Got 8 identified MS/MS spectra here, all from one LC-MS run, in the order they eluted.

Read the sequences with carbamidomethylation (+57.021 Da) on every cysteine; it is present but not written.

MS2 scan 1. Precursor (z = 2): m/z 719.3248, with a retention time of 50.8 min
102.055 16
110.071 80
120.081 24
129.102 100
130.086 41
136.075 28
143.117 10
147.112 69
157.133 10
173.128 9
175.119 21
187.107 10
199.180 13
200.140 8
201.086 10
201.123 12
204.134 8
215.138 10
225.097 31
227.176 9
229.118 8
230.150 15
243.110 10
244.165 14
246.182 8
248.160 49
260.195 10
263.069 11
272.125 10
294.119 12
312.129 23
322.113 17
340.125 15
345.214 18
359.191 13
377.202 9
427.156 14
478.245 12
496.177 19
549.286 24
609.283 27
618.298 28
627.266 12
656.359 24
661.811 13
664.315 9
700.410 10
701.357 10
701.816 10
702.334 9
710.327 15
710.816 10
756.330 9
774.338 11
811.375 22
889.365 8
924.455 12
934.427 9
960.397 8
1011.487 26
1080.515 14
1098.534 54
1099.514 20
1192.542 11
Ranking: {"DSHSSIFDATETK": "99%"}
Fragment assignments:
102.055 16 imm E
110.071 80 imm H
120.081 24 imm F
129.102 100 y1-H2O
130.086 41 y1-NH3
136.075 28 unassigned
143.117 10 unassigned
147.112 69 y1
157.133 10 unassigned
173.128 9 int. SI-CO
175.119 21 unassigned
187.107 10 unassigned
199.180 13 unassigned
200.140 8 unassigned
201.086 10 unassigned
201.123 12 int. SI
204.134 8 unassigned
215.138 10 unassigned
225.097 31 int. SH
227.176 9 unassigned
229.118 8 unassigned
230.150 15 y2-H2O
243.110 10 unassigned
244.165 14 unassigned
246.182 8 unassigned
248.160 49 y2
260.195 10 unassigned
263.069 11 unassigned
272.125 10 unassigned
294.119 12 unassigned
312.129 23 a3
322.113 17 b3-H2O
340.125 15 b3
345.214 18 unassigned
359.191 13 y3-H2O
377.202 9 y3
427.156 14 b4
478.245 12 y4
496.177 19 b5-H2O
549.286 24 y5
609.283 27 y11-H2O++
618.298 28 y11++
627.266 12 b6
656.359 24 unassigned
661.811 13 y12++
664.315 9 y6
700.410 10 unassigned
701.357 10 unassigned
701.816 10 unassigned
702.334 9 unassigned
710.327 15 prec-H2O++
710.816 10 prec-NH3++
756.330 9 b7-H2O
774.338 11 b7
811.375 22 y7
889.365 8 b8
924.455 12 y8
934.427 9 unassigned
960.397 8 b9
1011.487 26 y9
1080.515 14 y10-H2O
1098.534 54 y10
1099.514 20 unassigned
1192.542 11 unassigned

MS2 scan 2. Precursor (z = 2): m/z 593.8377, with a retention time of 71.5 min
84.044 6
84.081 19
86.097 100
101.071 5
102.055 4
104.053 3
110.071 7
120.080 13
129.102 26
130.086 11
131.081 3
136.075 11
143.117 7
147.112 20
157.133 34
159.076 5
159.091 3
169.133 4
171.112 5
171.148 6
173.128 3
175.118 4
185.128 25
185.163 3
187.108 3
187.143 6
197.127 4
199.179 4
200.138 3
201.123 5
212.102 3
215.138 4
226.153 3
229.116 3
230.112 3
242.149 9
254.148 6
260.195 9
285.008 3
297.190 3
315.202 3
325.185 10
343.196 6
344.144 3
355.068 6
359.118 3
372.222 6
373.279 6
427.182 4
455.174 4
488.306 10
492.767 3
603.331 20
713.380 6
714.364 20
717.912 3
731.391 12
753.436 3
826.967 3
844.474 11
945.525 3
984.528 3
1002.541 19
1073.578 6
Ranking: {"LAGTIQN[Deamidated]DILK": "99%"}
Fragment assignments:
84.044 6 imm Q-NH3
84.081 19 imm K-NH3
86.097 100 imm L/I
101.071 5 imm Q
102.055 4 unassigned
104.053 3 unassigned
110.071 7 unassigned
120.080 13 unassigned
129.102 26 y1-H2O
130.086 11 y1-NH3
131.081 3 int. GT-CO
136.075 11 unassigned
143.117 7 unassigned
147.112 20 y1
157.133 34 a2
159.076 5 int. GT
159.091 3 unassigned
169.133 4 unassigned
171.112 5 unassigned
171.148 6 unassigned
173.128 3 unassigned
175.118 4 unassigned
185.128 25 b2
185.163 3 unassigned
187.108 3 unassigned
187.143 6 int. TI-CO
197.127 4 int. TI-H2O
199.179 4 unassigned
200.138 3 unassigned
201.123 5 int. DI-CO
212.102 3 int. AGT-H2O
215.138 4 int. TI
226.153 3 unassigned
229.116 3 int. DI
230.112 3 int. AGT
242.149 9 b3
254.148 6 unassigned
260.195 9 y2
285.008 3 unassigned
297.190 3 unassigned
315.202 3 a4
325.185 10 b4-H2O
343.196 6 b4
344.144 3 int. N[Deamidated]DI
355.068 6 unassigned
359.118 3 int. QN[Deamidated]D
372.222 6 unassigned
373.279 6 y3
427.182 4 unassigned
455.174 4 unassigned
488.306 10 y4
492.767 3 y9-H2O++
603.331 20 y5
713.380 6 y6-H2O
714.364 20 y6-NH3
717.912 3 unassigned
731.391 12 y6
753.436 3 unassigned
826.967 3 unassigned
844.474 11 y7
945.525 3 y8
984.528 3 y9-H2O
1002.541 19 y9
1073.578 6 y10

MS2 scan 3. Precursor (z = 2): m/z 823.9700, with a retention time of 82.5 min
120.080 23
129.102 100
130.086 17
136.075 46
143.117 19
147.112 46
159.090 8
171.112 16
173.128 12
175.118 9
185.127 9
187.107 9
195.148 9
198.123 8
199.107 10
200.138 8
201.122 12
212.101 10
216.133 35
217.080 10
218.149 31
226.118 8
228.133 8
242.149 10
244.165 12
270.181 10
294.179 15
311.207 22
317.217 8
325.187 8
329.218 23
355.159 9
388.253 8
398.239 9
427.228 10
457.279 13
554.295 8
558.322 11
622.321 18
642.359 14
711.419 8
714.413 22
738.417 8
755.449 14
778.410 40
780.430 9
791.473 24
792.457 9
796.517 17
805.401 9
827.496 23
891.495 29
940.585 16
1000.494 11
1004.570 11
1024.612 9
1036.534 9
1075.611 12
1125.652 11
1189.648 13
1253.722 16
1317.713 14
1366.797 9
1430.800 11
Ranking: {"SKLGANAILGVSM[Oxidation]AVAK as its M+1 isotope": "99%"}
Fragment assignments:
120.080 23 unassigned
129.102 100 y1-H2O
130.086 17 y1-NH3
136.075 46 unassigned
143.117 19 int. LG-CO
147.112 46 y1
159.090 8 unassigned
171.112 16 int. LG
173.128 12 unassigned
175.118 9 unassigned
185.127 9 int. AI
187.107 9 int. VS
195.148 9 unassigned
198.123 8 b2-H2O
199.107 10 b2-NH3
200.138 8 y2-H2O
201.122 12 y2-NH3
212.101 10 unassigned
216.133 35 b2
217.080 10 unassigned
218.149 31 y2
226.118 8 unassigned
228.133 8 unassigned
242.149 10 int. LGA
244.165 12 unassigned
270.181 10 int. LGV
294.179 15 unassigned
311.207 22 b3-H2O
317.217 8 y3
325.187 8 unassigned
329.218 23 b3
355.159 9 unassigned
388.253 8 y4
398.239 9 unassigned
427.228 10 unassigned
457.279 13 b5
554.295 8 b6-NH3
558.322 11 y6-CH4SO
622.321 18 y6
642.359 14 b7
711.419 8 unassigned
714.413 22 y8-CH4SO
738.417 8 b8-NH3
755.449 14 unassigned
778.410 40 y8
780.430 9 unassigned
791.473 24 unassigned
792.457 9 unassigned
796.517 17 unassigned
805.401 9 unassigned
827.496 23 y9-CH4SO
891.495 29 y9
940.585 16 y10-CH4SO
1000.494 11 unassigned
1004.570 11 y10
1024.612 9 b11
1036.534 9 unassigned
1075.611 12 y11
1125.652 11 y12-CH4SO
1189.648 13 y12
1253.722 16 y14-CH4SO
1317.713 14 y14
1366.797 9 y15-CH4SO
1430.800 11 y15

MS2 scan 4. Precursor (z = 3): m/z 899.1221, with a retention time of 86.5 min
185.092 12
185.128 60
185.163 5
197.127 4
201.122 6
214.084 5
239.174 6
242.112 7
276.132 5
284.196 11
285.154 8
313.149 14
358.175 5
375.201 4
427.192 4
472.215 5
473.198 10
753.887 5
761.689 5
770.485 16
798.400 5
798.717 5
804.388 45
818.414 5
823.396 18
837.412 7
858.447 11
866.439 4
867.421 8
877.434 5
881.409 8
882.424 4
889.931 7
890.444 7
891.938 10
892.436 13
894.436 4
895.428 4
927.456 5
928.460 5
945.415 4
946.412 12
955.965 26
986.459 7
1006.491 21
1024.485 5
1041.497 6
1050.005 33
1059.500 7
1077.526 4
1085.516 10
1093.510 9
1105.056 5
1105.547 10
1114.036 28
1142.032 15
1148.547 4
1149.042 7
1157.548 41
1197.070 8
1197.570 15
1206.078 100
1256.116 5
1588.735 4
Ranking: {"AIVPSGASTGAFEAVELRDGGERYGGK as its M+1 isotope": "99%"}
Fragment assignments:
185.092 12 int. PS
185.128 60 b2
185.163 5 unassigned
197.127 4 int. VP
201.122 6 unassigned
214.084 5 unassigned
239.174 6 unassigned
242.112 7 int. PSG
276.132 5 int. GAF
284.196 11 b3
285.154 8 unassigned
313.149 14 int. PSGA
358.175 5 unassigned
375.201 4 unassigned
427.192 4 unassigned
472.215 5 unassigned
473.198 10 unassigned
753.887 5 y14++
761.689 5 unassigned
770.485 16 unassigned
798.400 5 unassigned
798.717 5 unassigned
804.388 45 y24+++
818.414 5 unassigned
823.396 18 y8
837.412 7 y25+++
858.447 11 unassigned
866.439 4 unassigned
867.421 8 unassigned
877.434 5 unassigned
881.409 8 unassigned
882.424 4 unassigned
889.931 7 unassigned
890.444 7 unassigned
891.938 10 y16++
892.436 13 y16++ isotope
894.436 4 unassigned
895.428 4 unassigned
927.456 5 y17++
928.460 5 unassigned
945.415 4 unassigned
946.412 12 unassigned
955.965 26 y18++
986.459 7 unassigned
1006.491 21 y19++
1024.485 5 unassigned
1041.497 6 y20-NH3++
1050.005 33 y20++
1059.500 7 unassigned
1077.526 4 unassigned
1085.516 10 y21++
1093.510 9 unassigned
1105.056 5 unassigned
1105.547 10 unassigned
1114.036 28 y22++
1142.032 15 unassigned
1148.547 4 y23-H2O++
1149.042 7 y23-NH3++
1157.548 41 y23++
1197.070 8 y24-H2O++
1197.570 15 y24-NH3++
1206.078 100 y24++
1256.116 5 unassigned
1588.735 4 unassigned

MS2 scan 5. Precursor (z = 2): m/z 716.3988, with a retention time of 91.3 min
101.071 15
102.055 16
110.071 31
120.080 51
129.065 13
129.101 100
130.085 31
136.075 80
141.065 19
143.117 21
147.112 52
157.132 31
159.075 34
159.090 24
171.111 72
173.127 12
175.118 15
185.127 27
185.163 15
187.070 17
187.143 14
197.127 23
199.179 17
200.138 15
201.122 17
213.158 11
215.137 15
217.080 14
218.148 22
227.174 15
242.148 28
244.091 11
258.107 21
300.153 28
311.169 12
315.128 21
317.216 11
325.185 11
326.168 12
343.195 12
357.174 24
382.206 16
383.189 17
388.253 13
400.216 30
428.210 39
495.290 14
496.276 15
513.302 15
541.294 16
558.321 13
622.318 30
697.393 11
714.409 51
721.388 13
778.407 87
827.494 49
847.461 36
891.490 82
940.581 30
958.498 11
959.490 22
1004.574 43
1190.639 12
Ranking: {"LGAN[Deamidated]AILGVSM[Oxidation]AVAK": "99%"}
Fragment assignments:
101.071 15 unassigned
102.055 16 unassigned
110.071 31 unassigned
120.080 51 unassigned
129.065 13 unassigned
129.101 100 y1-H2O
130.085 31 y1-NH3
136.075 80 unassigned
141.065 19 unassigned
143.117 21 a2
147.112 52 y1
157.132 31 unassigned
159.075 34 unassigned
159.090 24 unassigned
171.111 72 b2
173.127 12 unassigned
175.118 15 unassigned
185.127 27 unassigned
185.163 15 unassigned
187.070 17 unassigned
187.143 14 unassigned
197.127 23 unassigned
199.179 17 unassigned
200.138 15 y2-H2O
201.122 17 y2-NH3
213.158 11 unassigned
215.137 15 unassigned
217.080 14 unassigned
218.148 22 y2
227.174 15 unassigned
242.148 28 b3
244.091 11 int. GAN[Deamidated]
258.107 21 int. AN[Deamidated]A
300.153 28 int. N[Deamidated]AI
311.169 12 unassigned
315.128 21 int. GAN[Deamidated]A
317.216 11 y3
325.185 11 unassigned
326.168 12 unassigned
343.195 12 unassigned
357.174 24 b4
382.206 16 unassigned
383.189 17 unassigned
388.253 13 y4
400.216 30 a5
428.210 39 b5
495.290 14 unassigned
496.276 15 unassigned
513.302 15 a6
541.294 16 b6
558.321 13 y6-CH4SO
622.318 30 y6
697.393 11 unassigned
714.409 51 y8-CH4SO
721.388 13 y7
778.407 87 y8
827.494 49 y9-CH4SO
847.461 36 unassigned
891.490 82 y9
940.581 30 y10-CH4SO
958.498 11 unassigned
959.490 22 unassigned
1004.574 43 y10
1190.639 12 y12

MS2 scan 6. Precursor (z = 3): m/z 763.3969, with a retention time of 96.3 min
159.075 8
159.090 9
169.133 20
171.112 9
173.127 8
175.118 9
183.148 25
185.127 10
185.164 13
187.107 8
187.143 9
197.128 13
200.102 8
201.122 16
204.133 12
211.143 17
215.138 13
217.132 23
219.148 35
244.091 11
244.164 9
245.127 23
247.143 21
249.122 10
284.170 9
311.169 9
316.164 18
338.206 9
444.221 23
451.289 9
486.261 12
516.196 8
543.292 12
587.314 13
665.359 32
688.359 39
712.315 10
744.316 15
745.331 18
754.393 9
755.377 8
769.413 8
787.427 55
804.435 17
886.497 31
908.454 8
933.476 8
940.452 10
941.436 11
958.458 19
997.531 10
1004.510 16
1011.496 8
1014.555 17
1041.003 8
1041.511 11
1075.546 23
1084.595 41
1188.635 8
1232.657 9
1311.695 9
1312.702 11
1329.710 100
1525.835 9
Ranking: {"VFTGNENPVPFAQVVTTTTHK as its M+1 isotope": "99%"}
Fragment assignments:
159.075 8 int. TG
159.090 9 unassigned
169.133 20 int. PV-CO
171.112 9 unassigned
173.127 8 int. VT-CO
175.118 9 unassigned
183.148 25 unassigned
185.127 10 unassigned
185.164 13 unassigned
187.107 8 unassigned
187.143 9 unassigned
197.128 13 int. PV
200.102 8 int. AQ
201.122 16 int. VT
204.133 12 unassigned
211.143 17 unassigned
215.138 13 unassigned
217.132 23 int. PF-CO
219.148 35 a2
244.091 11 int. NE
244.164 9 unassigned
245.127 23 int. PF
247.143 21 b2
249.122 10 int. FT
284.170 9 y2
311.169 9 int. NPV
316.164 18 int. PFA
338.206 9 unassigned
444.221 23 int. PFAQ
451.289 9 unassigned
486.261 12 y4
516.196 8 unassigned
543.292 12 int. PFAQV
587.314 13 y5
665.359 32 y12++
688.359 39 y6
712.315 10 unassigned
744.316 15 unassigned
745.331 18 unassigned
754.393 9 unassigned
755.377 8 unassigned
769.413 8 y7-H2O
787.427 55 y7
804.435 17 unassigned
886.497 31 y8
908.454 8 unassigned
933.476 8 y17-NH3++
940.452 10 b9-H2O
941.436 11 b9-NH3
958.458 19 b9
997.531 10 y9-NH3
1004.510 16 unassigned
1011.496 8 unassigned
1014.555 17 y9
1041.003 8 unassigned
1041.511 11 unassigned
1075.546 23 unassigned
1084.595 41 unassigned
1188.635 8 unassigned
1232.657 9 y11
1311.695 9 y12-H2O
1312.702 11 y12-H2O isotope
1329.710 100 y12
1525.835 9 y14

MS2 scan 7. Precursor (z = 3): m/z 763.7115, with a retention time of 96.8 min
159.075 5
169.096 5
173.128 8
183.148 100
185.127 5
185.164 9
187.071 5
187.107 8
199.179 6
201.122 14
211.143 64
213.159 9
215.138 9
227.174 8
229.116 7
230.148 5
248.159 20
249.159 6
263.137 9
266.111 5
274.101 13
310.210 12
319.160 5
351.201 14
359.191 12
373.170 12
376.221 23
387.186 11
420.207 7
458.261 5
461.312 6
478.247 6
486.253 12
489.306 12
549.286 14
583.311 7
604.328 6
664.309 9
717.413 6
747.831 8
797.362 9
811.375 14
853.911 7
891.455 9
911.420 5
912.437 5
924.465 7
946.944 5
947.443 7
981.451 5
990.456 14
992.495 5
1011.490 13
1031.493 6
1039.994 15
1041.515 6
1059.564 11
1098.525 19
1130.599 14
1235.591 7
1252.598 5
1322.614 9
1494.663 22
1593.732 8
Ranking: {"PIVSADIVGDSHSSIFDATETK": "99%"}
Fragment assignments:
159.075 5 int. SA
169.096 5 int. VS-H2O
173.128 8 int. SI-CO
183.148 100 a2
185.127 5 unassigned
185.164 9 int. IV-CO
187.071 5 int. AD
187.107 8 int. VS
199.179 6 unassigned
201.122 14 int. SI
211.143 64 b2
213.159 9 int. IV
215.138 9 unassigned
227.174 8 unassigned
229.116 7 int. DI
230.148 5 y2-H2O
248.159 20 y2
249.159 6 unassigned
263.137 9 unassigned
266.111 5 unassigned
274.101 13 int. SAD
310.210 12 b3
319.160 5 unassigned
351.201 14 unassigned
359.191 12 y3-H2O
373.170 12 int. VSAD
376.221 23 unassigned
387.186 11 int. SADI
420.207 7 unassigned
458.261 5 unassigned
461.312 6 unassigned
478.247 6 y4
486.253 12 unassigned
489.306 12 unassigned
549.286 14 y5
583.311 7 b6
604.328 6 unassigned
664.309 9 y6
717.413 6 unassigned
747.831 8 y14++
797.362 9 y15++
811.375 14 y7
853.911 7 y16++
891.455 9 unassigned
911.420 5 y17++
912.437 5 unassigned
924.465 7 y8
946.944 5 y18++
947.443 7 y18++ isotope
981.451 5 y19-H2O++
990.456 14 y19++
992.495 5 unassigned
1011.490 13 y9
1031.493 6 y20-NH3++
1039.994 15 y20++
1041.515 6 unassigned
1059.564 11 unassigned
1098.525 19 y10
1130.599 14 unassigned
1235.591 7 y11
1252.598 5 unassigned
1322.614 9 y12
1494.663 22 y14
1593.732 8 y15

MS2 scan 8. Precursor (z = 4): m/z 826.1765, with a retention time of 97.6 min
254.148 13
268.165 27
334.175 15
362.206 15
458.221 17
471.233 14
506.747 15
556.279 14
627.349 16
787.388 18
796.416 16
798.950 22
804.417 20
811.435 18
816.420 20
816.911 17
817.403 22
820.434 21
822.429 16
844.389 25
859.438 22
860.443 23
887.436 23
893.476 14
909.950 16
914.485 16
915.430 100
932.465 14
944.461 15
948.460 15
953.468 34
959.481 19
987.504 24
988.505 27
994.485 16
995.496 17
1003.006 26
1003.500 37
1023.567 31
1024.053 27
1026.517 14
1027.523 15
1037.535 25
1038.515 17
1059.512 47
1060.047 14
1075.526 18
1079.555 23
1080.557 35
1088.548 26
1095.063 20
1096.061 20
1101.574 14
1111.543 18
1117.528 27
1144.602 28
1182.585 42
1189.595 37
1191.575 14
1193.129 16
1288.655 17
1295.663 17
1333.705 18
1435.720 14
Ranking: {"RIEEVCGAPVAIVSTGPDREETIVLHHPFA as its M+2 isotope": "99%"}
Fragment assignments:
254.148 13 unassigned
268.165 27 int. APV
334.175 15 y3
362.206 15 unassigned
458.221 17 b8++
471.233 14 y4
506.747 15 b9++
556.279 14 b10++
627.349 16 b5
787.388 18 b6
796.416 16 unassigned
798.950 22 unassigned
804.417 20 unassigned
811.435 18 b16-H2O++
816.420 20 unassigned
816.911 17 unassigned
817.403 22 unassigned
820.434 21 y7
822.429 16 y14-NH3++
844.389 25 b7
859.438 22 y15++
860.443 23 b24+++
887.436 23 a8
893.476 14 unassigned
909.950 16 y16++
914.485 16 unassigned
915.430 100 b8
932.465 14 unassigned
944.461 15 y17-H2O++
948.460 15 unassigned
953.468 34 y17++
959.481 19 unassigned
987.504 24 unassigned
988.505 27 unassigned
994.485 16 b9-H2O
995.496 17 b19-H2O++
1003.006 26 y18++
1003.500 37 y18++ isotope
1023.567 31 unassigned
1024.053 27 unassigned
1026.517 14 unassigned
1027.523 15 unassigned
1037.535 25 unassigned
1038.515 17 unassigned
1059.512 47 unassigned
1060.047 14 b20-H2O++
1075.526 18 unassigned
1079.555 23 unassigned
1080.557 35 unassigned
1088.548 26 unassigned
1095.063 20 y20++
1096.061 20 unassigned
1101.574 14 unassigned
1111.543 18 b10
1117.528 27 unassigned
1144.602 28 y21++
1182.585 42 b11
1189.595 37 unassigned
1191.575 14 unassigned
1193.129 16 y22++
1288.655 17 unassigned
1295.663 17 b12
1333.705 18 unassigned
1435.720 14 unassigned

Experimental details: Sample conditions: organism: Homo sapiens; material: dental calculus (archaeological). The enzyme used for digestion was trypsin. Recorded with HCD fragmentation (instrument: Q Exactive Plus).